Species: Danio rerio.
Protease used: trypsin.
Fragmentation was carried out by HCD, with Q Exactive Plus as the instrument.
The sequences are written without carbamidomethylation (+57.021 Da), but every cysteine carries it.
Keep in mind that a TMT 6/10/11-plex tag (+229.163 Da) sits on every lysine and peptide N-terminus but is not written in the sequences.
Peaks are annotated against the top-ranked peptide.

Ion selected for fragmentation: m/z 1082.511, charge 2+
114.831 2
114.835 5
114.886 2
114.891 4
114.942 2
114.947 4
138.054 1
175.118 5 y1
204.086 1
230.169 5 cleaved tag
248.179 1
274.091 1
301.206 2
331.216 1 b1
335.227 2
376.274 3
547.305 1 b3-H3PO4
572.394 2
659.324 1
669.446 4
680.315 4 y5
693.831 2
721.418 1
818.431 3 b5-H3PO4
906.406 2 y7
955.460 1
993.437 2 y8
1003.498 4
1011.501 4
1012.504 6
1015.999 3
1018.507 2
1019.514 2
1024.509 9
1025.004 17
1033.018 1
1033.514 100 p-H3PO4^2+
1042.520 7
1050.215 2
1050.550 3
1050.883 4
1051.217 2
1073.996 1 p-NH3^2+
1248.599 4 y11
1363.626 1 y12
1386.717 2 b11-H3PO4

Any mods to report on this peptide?
Yes, this peptide has phosphorylation on S3.

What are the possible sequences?
TFS(+79.97)RDAALSPEWSTMR (prob. 0.98)

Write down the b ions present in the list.
b1.

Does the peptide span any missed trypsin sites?
The enzyme failed to cut after R4, giving a count of 1.

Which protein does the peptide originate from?
Mitogen-activated protein kinase kinase kinase kinase (map4k2, Q1RLZ2), residues 479 to 494.

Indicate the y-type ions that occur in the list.
y1, y5, y7, y8, y11 and y12.